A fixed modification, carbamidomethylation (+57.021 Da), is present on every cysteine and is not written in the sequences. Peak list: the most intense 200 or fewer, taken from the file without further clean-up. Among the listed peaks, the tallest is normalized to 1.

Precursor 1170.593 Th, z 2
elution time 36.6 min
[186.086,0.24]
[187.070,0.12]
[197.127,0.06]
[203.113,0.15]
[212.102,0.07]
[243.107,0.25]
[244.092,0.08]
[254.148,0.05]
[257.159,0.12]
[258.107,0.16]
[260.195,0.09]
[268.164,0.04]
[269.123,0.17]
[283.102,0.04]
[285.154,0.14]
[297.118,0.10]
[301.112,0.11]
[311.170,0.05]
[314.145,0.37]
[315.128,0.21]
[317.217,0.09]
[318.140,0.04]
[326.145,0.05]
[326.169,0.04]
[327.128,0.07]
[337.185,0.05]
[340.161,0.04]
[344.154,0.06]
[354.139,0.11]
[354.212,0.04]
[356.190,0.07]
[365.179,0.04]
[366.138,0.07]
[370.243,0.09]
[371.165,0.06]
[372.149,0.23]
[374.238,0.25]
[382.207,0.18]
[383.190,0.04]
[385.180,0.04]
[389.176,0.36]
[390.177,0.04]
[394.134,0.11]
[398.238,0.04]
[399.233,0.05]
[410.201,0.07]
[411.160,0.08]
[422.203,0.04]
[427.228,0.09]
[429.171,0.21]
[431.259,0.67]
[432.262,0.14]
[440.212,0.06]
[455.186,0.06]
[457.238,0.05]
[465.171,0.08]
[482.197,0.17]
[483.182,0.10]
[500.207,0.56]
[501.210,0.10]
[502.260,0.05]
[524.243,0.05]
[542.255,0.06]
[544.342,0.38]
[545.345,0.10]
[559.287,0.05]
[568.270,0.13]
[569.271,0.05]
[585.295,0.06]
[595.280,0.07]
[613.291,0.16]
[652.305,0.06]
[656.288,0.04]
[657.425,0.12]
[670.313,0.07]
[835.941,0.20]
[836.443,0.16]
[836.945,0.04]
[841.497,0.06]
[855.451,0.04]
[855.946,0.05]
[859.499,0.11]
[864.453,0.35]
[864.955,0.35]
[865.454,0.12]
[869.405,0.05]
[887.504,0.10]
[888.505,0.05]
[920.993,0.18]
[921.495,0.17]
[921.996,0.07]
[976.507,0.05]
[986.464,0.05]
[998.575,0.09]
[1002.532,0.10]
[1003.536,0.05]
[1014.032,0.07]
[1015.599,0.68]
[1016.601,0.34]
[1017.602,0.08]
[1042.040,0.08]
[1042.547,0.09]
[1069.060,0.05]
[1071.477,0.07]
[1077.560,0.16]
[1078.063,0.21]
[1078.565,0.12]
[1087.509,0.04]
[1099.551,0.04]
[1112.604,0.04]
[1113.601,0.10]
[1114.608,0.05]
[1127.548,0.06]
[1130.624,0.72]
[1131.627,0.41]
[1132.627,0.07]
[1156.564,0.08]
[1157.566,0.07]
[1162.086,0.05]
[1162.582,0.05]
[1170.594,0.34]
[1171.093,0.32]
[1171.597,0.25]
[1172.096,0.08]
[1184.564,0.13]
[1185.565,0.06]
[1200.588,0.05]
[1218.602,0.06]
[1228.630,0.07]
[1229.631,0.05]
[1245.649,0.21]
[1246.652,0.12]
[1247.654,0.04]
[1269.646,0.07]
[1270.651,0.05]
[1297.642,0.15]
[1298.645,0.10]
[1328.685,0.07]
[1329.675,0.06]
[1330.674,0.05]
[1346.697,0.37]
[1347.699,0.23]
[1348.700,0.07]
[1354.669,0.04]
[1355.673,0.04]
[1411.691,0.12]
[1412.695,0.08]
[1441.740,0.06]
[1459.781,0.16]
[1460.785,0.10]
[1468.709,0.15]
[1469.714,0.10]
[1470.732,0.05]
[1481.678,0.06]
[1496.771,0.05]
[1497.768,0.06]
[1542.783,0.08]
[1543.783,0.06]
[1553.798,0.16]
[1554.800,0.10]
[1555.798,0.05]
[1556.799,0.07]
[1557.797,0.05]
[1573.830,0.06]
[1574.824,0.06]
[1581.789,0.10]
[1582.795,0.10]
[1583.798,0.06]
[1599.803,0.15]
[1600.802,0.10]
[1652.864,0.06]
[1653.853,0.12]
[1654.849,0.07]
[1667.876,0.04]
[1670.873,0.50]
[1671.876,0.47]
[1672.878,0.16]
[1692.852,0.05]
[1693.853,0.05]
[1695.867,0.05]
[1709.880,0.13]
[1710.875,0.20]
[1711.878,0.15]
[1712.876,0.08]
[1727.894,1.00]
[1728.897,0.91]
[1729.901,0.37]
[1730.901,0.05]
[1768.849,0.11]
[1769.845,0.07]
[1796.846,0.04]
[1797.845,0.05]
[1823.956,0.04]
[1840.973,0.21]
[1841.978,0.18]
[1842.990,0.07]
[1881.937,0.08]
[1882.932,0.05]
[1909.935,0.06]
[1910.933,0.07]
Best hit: ADAGGQIGPNLTDDRW[Oxidation]ILGGGIK
Estimated confidence: 90%
Monoisotopic mass: 2339.1870 Da
Cleavages seen: 20 of 22
From protein: Cytochrome c, class I (Fjoh_2538, A5FGW1)
Position in protein: 213-235
Precursor neutral mass: 2339.171 Da
Residues whose order the peaks leave open: A1-D2, I22-K23
Peak annotations:
186.086  int GQ
187.070  b2
212.102  int PN
243.107  int GGQ
244.092  int DAG
258.107  b3
260.195  y2
268.164  int IGP
269.123  int GPN
285.154  int LGGG
297.118  b4-H2O
301.112  int DAGG
314.145  int AGGQ
315.128  b4
317.217  y3
344.154  a5
354.139  b5-H2O
356.190  int GGQI
372.149  b5
374.238  y4
382.207  int IGPN
431.259  y5
432.262  y5+i
482.197  b6-H2O
483.182  b6-NH3
500.207  b6
501.210  b6+i
544.342  y6
545.345  y6+i
585.295  a7
595.280  b7-H2O
613.291  b7
652.305  b8-H2O
656.288  int PNLTDD
657.425  y7
670.313  b8
835.941  y15^2
836.443  y15^2+i
836.945  y15^2+2i
855.451  y16-H2O^2
855.946  y16-NH3^2
859.499  y8
864.453  y16^2
864.955  y16^2+i
865.454  y16^2+2i
920.993  y17^2
921.495  y17^2+i
921.996  y17^2+2i
976.507  y18-NH3^2
998.575  y9-NH3
1015.599  y9
1016.601  y9+i
1017.602  y9+2i
1042.040  y20^2
1042.547  y20^2+i
1077.560  y21^2
1078.063  y21^2+i
1078.565  y21^2+2i
1112.604  y10-H2O
1113.601  y10-NH3
1114.608  y10-NH3+i
1130.624  y10
1131.627  y10+i
1132.627  y10+2i
1162.086  precursor-NH3^2
1162.582  precursor-NH3^2+i
1170.594  precursor^2
1171.093  precursor^2+i
1171.597  precursor^2+2i
1172.096  precursor^2+3i
1228.630  y11-NH3
1229.631  y11-NH3+i
1245.649  y11
1246.652  y11+i
1247.654  y11+2i
1328.685  y12-H2O
1346.697  y12
1347.699  y12+i
1348.700  y12+2i
1459.781  y13
1460.785  y13+i
1481.678  b15
1556.799  y14-NH3
1557.797  y14-NH3+i
1573.830  y14
1574.824  y14+i
1652.864  y15-H2O
1653.853  y15-NH3
1654.849  y15-NH3+i
1670.873  y15
1671.876  y15+i
1672.878  y15+2i
1709.880  y16-H2O
1710.875  y16-NH3
1711.878  y16-NH3+i
1712.876  y16-NH3+2i
1727.894  y16
1728.897  y16+i
1729.901  y16+2i
1730.901  y16+3i
1768.849  a17
1769.845  a17+i
1796.846  b17
1797.845  b17+i
1823.956  y17-NH3
1840.973  y17
1841.978  y17+i
1842.990  y17+2i
1881.937  a18
1882.932  a18+i
1909.935  b18
1910.933  b18+i

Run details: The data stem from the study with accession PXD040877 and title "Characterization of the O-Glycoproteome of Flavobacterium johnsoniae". Sample origin: Flavobacterium johnsoniae UW101. The peptides come from proteins digested with trypsin. Mass spectrometer used: Orbitrap Fusion Lumos.